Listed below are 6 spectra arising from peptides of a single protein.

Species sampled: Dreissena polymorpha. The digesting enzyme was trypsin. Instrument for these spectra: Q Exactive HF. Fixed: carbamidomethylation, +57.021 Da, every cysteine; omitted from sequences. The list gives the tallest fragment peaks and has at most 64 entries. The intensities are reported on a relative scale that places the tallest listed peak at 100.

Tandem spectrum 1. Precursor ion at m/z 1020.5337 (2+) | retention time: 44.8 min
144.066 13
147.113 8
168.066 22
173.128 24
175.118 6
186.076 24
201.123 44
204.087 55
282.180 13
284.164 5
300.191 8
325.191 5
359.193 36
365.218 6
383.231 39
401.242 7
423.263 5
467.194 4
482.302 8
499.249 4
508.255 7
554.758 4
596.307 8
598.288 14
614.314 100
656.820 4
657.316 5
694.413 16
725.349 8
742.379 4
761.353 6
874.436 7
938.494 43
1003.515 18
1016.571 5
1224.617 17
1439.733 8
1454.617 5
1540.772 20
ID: TVVTVTGGTGTQPVQPGTPDK
Confidence in the match: 99%
Interpreted peaks:
y6	614.314
b2	201.123
y9	938.494
b4-H2O	383.231
y3	359.193
a2	173.128
y16	1540.772
y12	1224.617
b3-H2O	282.180
y6-H2O	596.307
y15	1439.733
y7-NH3	725.349
b5-H2O	482.302
b3	300.191
y1	147.113
b4	401.242
y7	742.379
y5-H2O	499.249

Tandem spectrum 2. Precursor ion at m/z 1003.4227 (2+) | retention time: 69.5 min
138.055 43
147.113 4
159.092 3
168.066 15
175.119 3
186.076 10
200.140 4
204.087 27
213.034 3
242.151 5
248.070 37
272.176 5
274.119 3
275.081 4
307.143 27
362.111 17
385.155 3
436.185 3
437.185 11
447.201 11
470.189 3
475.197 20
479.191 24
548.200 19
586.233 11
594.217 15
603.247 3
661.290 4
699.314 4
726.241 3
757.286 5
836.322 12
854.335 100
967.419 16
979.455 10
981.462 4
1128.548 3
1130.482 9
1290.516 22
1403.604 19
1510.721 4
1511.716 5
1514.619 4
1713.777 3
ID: SCNLQICYLPYDGDCK
Confidence in the match: 99%
Interpreted peaks:
y7	854.335
b2	248.070
y2	307.143
y4	479.191
y10	1290.516
b4	475.197
y11	1403.604
int PYDGD	548.200
b3	362.111
y8	967.419
y5	594.217
y7-H2O	836.322
a4	447.201
b5-NH3	586.233
int ICY	437.185
y9	1130.482
int LQ	242.151
y6	757.286
b6-NH3	699.314
int CN	275.081
y1	147.113
y12-NH3	1514.619

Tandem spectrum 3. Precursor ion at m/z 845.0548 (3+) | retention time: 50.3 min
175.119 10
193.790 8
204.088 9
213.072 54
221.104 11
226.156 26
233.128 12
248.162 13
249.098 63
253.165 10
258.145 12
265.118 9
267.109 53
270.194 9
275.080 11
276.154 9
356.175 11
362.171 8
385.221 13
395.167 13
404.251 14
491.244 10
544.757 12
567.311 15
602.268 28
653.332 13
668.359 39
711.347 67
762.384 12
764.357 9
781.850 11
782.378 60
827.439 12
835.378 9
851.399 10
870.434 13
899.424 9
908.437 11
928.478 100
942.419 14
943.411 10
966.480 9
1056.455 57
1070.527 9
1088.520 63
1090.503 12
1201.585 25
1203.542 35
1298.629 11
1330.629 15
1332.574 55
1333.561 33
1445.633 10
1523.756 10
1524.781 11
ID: IRDPNDACNFEICPYTYKEK
Confidence in the match: 99%
Interpreted peaks:
y7	928.478
b6	711.347
y8	1088.520
b7	782.378
b9	1056.455
b11	1332.574
y5	668.359
b10	1203.542
b10++	602.268
y9	1201.585
y10	1330.629
y4	567.311
b8	942.419
y3	404.251
b3	385.221
int PYTYK	653.332
b4-NH3++	233.128
y2-H2O	258.145
y8++	544.757
b6++	356.175
int CN	275.080
b12	1445.633
b2-NH3	253.165
y2	276.154
b7-H2O	764.357
b2	270.194
int YT	265.118
int PYT	362.171

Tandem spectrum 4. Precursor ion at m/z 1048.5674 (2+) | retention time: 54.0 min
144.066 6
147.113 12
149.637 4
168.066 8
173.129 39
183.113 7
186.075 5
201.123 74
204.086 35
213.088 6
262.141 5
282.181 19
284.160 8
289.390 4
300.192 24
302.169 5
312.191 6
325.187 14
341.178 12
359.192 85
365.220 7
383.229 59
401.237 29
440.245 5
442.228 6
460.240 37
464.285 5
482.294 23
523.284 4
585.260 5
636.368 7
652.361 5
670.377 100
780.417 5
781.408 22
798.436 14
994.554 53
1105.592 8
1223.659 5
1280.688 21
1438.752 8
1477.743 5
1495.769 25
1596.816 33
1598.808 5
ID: TVVTVTGGTGTQPVQPITPDK
Confidence in the match: 99%
Interpreted peaks:
y6	670.377
y3	359.192
b2	201.123
b4-H2O	383.229
y9	994.554
a2	173.129
y4	460.240
y16	1596.816
b4	401.237
y15	1495.769
b3	300.192
b5-H2O	482.294
y7-NH3	781.408
y12	1280.688
b3-H2O	282.181
int QPV	325.187
y7	798.436
y1	147.113
y3-H2O	341.178
y14	1438.752
y10-NH3	1105.592
int TVT-H2O	284.160
int PVQPIT	636.368
b2-H2O	183.113
y4-H2O	442.228
int PIT	312.191
int PD	213.088
y2	262.141
int TVT	302.169
y11	1223.659
y7-H2O	780.417
y6-H2O	652.361

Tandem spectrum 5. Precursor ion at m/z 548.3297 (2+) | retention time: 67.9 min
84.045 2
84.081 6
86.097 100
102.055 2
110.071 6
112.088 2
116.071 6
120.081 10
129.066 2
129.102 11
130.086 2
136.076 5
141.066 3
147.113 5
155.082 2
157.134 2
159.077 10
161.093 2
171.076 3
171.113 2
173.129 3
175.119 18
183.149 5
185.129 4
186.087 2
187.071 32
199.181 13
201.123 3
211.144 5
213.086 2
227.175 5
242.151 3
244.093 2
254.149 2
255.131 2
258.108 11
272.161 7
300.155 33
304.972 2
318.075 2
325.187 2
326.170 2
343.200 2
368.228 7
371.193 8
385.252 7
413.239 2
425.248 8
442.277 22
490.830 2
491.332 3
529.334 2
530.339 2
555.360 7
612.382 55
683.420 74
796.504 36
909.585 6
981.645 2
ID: GEIIAGLGPLR
Confidence in the match: 99%
Interpreted peaks:
imm L/I	86.097
y7	683.420
y6	612.382
y8	796.504
b3	300.155
b2	187.071
y4	442.277
y1	175.119
int II-CO	199.181
a2	159.077
y4-NH3	425.248
y5	555.360
y3	385.252
y3-NH3	368.228
a3	272.161
y9	909.585
int PL	211.144
int II	227.175
int PL-CO	183.149
int IA	185.129
int IAG	242.151
int IA-CO	157.134
int AG	129.066
int GP	155.082
imm R-NH3	112.088
imm E-H2O	84.045
int GLGP	325.187
imm E	102.055
b4	413.239
int GL	171.113

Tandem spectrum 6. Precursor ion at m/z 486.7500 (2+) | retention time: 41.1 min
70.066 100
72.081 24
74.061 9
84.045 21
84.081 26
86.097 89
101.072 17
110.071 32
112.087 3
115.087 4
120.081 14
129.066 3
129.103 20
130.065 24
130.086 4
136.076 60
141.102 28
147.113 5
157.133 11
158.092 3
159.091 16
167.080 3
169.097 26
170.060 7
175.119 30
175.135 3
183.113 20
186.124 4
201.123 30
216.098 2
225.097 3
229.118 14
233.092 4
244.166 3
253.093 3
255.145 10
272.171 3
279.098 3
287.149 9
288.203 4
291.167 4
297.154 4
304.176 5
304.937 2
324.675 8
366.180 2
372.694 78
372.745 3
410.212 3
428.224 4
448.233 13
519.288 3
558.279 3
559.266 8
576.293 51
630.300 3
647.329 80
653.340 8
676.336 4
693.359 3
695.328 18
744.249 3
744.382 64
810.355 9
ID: LDPAQCLR
Confidence in the match: 99%
Interpreted peaks:
imm P	70.066
imm L/I	86.097
y5	647.329
y6++	372.694
y6	744.382
y4	576.293
y1	175.119
a2	201.123
int PA-CO	141.102
int PA	169.097
imm Q-NH3	84.045
imm Q	101.072
b2	229.118
y3	448.233
y4-NH3	559.266
int PAQ	297.154
y2	288.203
y4-H2O	558.279
imm R-NH3	112.087
y1-NH3	158.092
y5-NH3	630.300

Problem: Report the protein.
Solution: Chitin-binding type-2 domain-containing protein (DPMN_064731, A0A9D4CE42).